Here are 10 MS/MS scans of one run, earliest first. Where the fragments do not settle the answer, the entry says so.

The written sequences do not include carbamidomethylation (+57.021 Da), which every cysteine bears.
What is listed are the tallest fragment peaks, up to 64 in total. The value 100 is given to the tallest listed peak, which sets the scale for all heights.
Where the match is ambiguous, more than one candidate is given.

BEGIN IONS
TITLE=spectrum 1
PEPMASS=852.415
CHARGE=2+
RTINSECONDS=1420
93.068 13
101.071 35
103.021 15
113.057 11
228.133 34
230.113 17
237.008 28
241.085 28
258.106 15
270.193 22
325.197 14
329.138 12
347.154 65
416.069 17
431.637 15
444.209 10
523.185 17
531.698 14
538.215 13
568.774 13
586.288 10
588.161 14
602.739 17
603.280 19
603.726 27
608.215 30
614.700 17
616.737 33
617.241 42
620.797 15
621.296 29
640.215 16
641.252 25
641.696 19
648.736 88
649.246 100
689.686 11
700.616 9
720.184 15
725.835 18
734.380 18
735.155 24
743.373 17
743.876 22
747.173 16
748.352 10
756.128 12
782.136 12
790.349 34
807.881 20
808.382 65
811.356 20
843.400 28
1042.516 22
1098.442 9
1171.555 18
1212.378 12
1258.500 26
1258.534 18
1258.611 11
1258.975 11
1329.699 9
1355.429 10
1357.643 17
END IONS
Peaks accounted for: 347.15 y(3); 790.35 y(7); 270.19 b(2); 1042.52 b(9); 1171.56 b(10); 586.29 b(10)++; 1258.61 b(11); 1357.64 b(12); 743.37 b(13)++; 807.88 b(14)++; 329.14 y(3)-H2O; 620.80 b(11)-H2O++; 621.30 b(11)-NH3++; 843.40 prec-H2O++; 444.21 int(QESV); 101.07 imm(Q); 743.88 b(13)++ iso1
Possible peptides:
  RLTETGQQQESVQEA (confidence 99%)
Molecular formula: C68H114N22O29
Protein: 4Fe-4S dicluster domain-containing protein (hdrD, I3R150)
Species: Haloferax mediterranei
Peptide ends: one end was not made by the enzyme

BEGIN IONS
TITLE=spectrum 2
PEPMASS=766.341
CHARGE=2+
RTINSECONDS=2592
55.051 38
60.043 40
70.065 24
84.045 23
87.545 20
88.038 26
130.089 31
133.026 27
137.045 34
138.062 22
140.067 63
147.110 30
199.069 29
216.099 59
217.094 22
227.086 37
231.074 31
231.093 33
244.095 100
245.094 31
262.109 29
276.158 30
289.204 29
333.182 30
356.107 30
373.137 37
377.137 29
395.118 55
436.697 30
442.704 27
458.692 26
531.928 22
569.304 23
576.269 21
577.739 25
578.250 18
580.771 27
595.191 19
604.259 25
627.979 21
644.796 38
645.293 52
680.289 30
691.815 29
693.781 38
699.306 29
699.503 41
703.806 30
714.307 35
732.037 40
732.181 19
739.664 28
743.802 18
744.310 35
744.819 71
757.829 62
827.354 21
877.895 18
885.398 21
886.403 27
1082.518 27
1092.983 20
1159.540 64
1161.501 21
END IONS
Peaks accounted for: -
Possible peptides: no reliable match

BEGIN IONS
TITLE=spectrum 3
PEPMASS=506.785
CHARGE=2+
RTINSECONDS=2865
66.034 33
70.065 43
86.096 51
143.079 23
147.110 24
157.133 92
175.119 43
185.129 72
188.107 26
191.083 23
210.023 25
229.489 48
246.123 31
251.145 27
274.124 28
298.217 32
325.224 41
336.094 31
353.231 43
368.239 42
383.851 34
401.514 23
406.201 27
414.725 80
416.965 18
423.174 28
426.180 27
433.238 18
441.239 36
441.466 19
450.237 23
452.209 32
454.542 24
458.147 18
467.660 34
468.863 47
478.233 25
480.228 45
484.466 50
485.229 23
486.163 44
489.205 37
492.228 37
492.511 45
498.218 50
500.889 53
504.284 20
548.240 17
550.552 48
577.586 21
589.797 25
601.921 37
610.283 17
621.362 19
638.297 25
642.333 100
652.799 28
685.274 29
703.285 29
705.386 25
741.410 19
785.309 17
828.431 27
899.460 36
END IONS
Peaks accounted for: 147.11 y(1); 642.33 y(5); 741.41 y(6); 828.43 y(7); 414.73 y(7)++; 899.46 y(8); 450.24 y(8)++; 185.13 b(2); 621.36 b(6); 406.20 y(7)-NH3++; 441.24 y(8)-H2O++; 157.13 a(2); 86.10 imm(L/I)
Possible peptides:
  LASVHINMK (confidence 98%)
Molecular formula: C44H77N13O12S
Protein: ABC transporter substrate-binding protein (dppA, I3R0P6)
Species: Haloferax mediterranei
Peptide ends: one end was not made by the enzyme

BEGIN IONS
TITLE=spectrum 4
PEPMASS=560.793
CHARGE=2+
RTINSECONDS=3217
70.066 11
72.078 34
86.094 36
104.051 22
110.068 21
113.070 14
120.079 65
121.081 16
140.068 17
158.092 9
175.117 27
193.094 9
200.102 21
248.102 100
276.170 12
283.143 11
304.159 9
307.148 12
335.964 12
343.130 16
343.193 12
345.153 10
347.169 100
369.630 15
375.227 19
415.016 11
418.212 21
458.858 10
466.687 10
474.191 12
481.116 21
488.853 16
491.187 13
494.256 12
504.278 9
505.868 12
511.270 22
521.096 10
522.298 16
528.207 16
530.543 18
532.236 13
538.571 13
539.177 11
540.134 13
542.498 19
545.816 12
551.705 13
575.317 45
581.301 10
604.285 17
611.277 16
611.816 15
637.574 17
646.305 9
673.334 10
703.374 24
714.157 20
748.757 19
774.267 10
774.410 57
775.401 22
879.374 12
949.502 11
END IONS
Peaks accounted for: 175.12 y(1); 276.17 y(2); 504.28 y(4); 575.32 y(5); 703.37 y(6); 774.41 y(7); 248.10 b(2); 347.17 b(3); 418.21 b(4); 158.09 y(1)-NH3; 72.08 imm(V); 120.08 imm(F); 121.08 imm(F) iso1
Possible peptides:
  [+43.0058]-GFVAQAEVTR (confidence 85%)
Molecular formula: C48H77N15O16
Protein: 4Fe-4S dicluster domain-containing protein (hdrD, I3R150)
Species: Haloferax mediterranei

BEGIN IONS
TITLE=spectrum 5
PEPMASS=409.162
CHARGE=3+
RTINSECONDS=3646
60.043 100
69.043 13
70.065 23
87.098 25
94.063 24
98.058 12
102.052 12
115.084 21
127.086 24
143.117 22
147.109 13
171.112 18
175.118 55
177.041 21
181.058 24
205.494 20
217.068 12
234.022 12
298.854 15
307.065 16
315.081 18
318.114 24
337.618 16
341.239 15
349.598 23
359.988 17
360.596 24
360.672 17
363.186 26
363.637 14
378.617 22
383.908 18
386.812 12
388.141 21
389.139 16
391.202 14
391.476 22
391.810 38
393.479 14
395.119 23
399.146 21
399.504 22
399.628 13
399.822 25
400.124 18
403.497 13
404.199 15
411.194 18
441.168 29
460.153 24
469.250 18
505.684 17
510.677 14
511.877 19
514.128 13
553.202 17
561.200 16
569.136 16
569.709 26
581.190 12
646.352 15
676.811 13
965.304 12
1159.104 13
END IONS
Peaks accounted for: 175.12 y(1); 469.25 y(3); 441.17 y(7)++; 505.68 y(8)++; 569.71 y(9)++; 569.14 b(5); 561.20 y(9)-NH3++; 60.04 a(1); 102.05 imm(E)
Possible peptides:
  SQEDAMGFFR with a calcium ion in place of two protons (+37.947 Da); the site is not settled (confidence 35%)

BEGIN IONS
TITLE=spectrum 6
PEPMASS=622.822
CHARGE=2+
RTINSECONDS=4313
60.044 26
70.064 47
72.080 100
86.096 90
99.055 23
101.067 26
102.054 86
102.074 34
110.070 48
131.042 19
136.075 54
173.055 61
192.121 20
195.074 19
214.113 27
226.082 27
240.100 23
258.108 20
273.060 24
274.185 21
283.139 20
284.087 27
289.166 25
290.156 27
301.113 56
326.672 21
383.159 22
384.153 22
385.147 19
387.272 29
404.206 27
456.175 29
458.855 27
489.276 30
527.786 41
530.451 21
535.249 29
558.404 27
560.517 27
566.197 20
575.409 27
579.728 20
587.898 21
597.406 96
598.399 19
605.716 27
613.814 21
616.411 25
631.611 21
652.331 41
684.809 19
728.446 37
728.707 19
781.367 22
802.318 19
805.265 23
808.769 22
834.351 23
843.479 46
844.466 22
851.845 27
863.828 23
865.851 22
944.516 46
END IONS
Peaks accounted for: 274.19 y(2); 387.27 y(3); 597.41 y(5); 728.45 y(6); 843.48 y(7); 944.52 y(8); 173.06 b(1); 301.11 b(2); 527.79 y(9)-H2O++; 284.09 b(2)-NH3; 384.15 b(3)-H2O; 613.81 prec-H2O++; 70.06 imm(P); 72.08 imm(V); 86.10 imm(L/I); 102.05 imm(E)
Possible peptides:
  [+43.0058]-EQTDMPLLVR (confidence 90%)
Molecular formula: C52H89N15O18S
Protein: Respiratory nitrate reductase subunit alpha (narG, I3R9M9)
Species: Haloferax mediterranei

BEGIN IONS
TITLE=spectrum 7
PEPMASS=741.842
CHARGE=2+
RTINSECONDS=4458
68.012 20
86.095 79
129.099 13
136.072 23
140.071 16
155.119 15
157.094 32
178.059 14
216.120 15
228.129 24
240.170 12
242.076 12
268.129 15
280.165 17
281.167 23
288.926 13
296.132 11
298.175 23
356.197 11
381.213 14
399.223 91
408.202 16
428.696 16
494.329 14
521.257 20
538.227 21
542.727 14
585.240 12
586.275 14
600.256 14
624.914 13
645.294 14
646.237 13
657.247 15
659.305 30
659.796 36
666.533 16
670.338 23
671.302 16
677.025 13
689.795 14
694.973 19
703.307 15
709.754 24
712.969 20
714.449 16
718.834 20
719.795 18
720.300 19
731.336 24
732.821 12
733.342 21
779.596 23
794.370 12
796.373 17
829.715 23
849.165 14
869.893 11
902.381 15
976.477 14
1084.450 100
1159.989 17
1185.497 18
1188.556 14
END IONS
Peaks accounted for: 671.30 y(6); 1084.45 y(10); 1185.50 y(11); 298.18 b(3); 399.22 b(4); 280.17 b(3)-H2O; 381.21 b(4)-H2O; 794.37 b(8)-H2O; 157.09 a(2); 86.10 imm(L/I)
Possible peptides:
  SPLTPSNDPSGLEF and a sodium ion in place of a proton (+21.982 Da), position not fixed by the fragments (confidence 40%)

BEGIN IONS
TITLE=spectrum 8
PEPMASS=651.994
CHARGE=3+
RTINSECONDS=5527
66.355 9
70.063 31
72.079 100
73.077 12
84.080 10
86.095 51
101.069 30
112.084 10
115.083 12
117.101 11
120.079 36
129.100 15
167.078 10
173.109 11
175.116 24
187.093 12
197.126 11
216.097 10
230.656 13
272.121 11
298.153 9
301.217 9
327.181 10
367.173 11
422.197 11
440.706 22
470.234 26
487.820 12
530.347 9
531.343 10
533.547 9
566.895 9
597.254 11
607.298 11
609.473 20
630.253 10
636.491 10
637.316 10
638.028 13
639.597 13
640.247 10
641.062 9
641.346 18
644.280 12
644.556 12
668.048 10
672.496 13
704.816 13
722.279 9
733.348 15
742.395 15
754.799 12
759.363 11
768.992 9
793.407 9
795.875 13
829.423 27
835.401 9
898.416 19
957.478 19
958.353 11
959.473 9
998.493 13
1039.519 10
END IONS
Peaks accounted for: 175.12 y(1); 641.35 y(5); 742.40 y(6); 829.42 y(7); 957.48 y(8); 898.42 b(8); 759.36 b(14)++; 470.23 y(8)-H2O++; 1039.52 y(9)-NH3; 733.35 b(7)-H2O; 367.17 b(7)-H2O++; 440.71 b(8)-H2O++; 129.10 a(1); 216.10 int(QS); 70.06 imm(P); 72.08 imm(V); 86.10 imm(L/I); 120.08 imm(F)
Possible peptides:
  [+43.0058]-IAHGPMTFVQSTGFVYR (confidence 25%)

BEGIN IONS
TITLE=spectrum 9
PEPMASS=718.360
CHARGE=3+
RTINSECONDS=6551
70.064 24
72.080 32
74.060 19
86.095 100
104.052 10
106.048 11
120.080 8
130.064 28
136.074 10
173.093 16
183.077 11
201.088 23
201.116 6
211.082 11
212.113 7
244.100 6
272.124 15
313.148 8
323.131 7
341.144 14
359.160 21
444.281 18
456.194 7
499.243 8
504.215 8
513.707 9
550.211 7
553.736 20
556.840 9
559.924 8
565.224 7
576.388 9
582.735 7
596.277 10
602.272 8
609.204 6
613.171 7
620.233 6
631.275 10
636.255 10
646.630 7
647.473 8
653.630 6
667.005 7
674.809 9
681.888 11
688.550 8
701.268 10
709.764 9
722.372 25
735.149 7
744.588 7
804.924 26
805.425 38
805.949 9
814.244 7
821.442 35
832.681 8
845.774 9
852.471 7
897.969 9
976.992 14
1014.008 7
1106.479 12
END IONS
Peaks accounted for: -
Possible peptides: unassigned

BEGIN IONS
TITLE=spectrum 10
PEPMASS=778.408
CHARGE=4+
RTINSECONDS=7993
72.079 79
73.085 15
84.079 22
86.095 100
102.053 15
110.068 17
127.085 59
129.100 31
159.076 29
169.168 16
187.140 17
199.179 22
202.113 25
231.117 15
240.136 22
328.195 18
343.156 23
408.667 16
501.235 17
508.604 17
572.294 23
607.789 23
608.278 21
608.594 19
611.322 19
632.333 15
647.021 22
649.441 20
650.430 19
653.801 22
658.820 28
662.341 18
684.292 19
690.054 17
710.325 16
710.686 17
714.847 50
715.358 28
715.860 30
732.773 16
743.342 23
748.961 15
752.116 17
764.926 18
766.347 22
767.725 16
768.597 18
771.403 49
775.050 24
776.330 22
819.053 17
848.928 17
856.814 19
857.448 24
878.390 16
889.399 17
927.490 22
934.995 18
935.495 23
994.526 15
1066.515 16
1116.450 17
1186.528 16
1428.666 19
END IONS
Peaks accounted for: 611.32 y(5); 607.79 y(12)++; 714.85 y(14)++; 771.40 y(15)++; 935.00 y(18)++; 159.08 b(2); 501.24 b(5); 72.08 imm(V); 86.10 imm(L/I); 935.50 y(18)++ iso1
Possible peptides:
  SALNDIEGTVELGVK[+43.0058]IITSSEGGVSHDAIR (confidence 35%)

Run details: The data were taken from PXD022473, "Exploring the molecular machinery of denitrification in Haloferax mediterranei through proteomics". Sample source (organism): Haloferax mediterranei ATCC 33500. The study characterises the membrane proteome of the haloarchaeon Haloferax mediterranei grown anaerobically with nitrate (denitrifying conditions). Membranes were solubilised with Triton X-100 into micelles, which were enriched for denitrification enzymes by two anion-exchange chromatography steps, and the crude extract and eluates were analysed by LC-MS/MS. Conditions of this sample: strain: R-4 (ATCC 33500); material: membrane fraction (detergent micelles); genotype: wild type; treatment: anaerobic with 50 mM nitrate (denitrifying); time: 6 days anaerobic incubation; medium: 20% salt water with 0.5% yeast extract; extract: Triton X-100 solubilised membrane proteins; method: reversed-phase peptide LC, positive ESI QTOF, Auto MS/MS. Cleavage enzyme: trypsin. Peptides were fragmented with CID.